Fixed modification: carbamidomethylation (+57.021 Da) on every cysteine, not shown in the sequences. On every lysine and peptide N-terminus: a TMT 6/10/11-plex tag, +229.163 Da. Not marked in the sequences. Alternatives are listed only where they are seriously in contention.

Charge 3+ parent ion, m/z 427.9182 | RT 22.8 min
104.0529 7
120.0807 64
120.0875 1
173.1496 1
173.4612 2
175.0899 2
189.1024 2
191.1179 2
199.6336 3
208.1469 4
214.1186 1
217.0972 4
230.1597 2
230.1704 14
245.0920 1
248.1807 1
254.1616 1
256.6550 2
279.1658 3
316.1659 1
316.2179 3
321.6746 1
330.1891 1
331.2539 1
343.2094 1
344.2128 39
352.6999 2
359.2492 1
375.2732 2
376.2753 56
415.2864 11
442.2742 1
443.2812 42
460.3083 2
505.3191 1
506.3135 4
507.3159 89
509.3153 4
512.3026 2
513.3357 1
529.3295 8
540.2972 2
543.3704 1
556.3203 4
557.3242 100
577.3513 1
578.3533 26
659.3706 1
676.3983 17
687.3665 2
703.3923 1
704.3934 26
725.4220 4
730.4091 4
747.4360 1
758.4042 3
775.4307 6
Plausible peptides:
- NVNFAMK, 0.99
Modifications: only the fixed ones
Theoretical neutral mass: 1280.7317 Da
Error: +0.9 ppm
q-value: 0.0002
Protein: A-kinase anchor protein 3 (AKAP3, O75969)
Position in protein: 419-425
Observed mass: 1280.733 Da
Labelled peaks: y1 376.2753, y2 507.3159, y2++ 254.1616, y3 578.3533, y4 725.4220, b1 344.2128, b2 443.2812, b3 557.3242, b4 704.3934, b5 775.4307, y1-NH3 359.2492, b3-NH3 540.2972, b4-NH3 687.3665, b5-NH3 758.4042, a1 316.2179, a2 415.2864, a3 529.3295, a4 676.3983, a5 747.4360, internal VN 214.1186, imm. M 104.0529, imm. F 120.0807, tag ion 230.1704

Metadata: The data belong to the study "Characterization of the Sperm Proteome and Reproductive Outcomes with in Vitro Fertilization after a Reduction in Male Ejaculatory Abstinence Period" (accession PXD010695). The sample analysed here came from Homo sapiens. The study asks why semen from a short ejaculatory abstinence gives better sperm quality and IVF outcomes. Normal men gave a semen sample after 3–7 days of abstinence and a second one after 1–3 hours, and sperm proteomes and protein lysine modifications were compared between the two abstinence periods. Sperm proteins digested with trypsin; label-free LC-MS/MS proteomics and analysis of lysine modifications (trimethyl, butyryl, propionyl, malonyl). Recorded for this sample: material: sperm from semen; clinical group: normal. Digestion of the proteins employed trypsin. The measurements used Orbitrap Fusion as the mass spectrometer and HCD for fragmentation.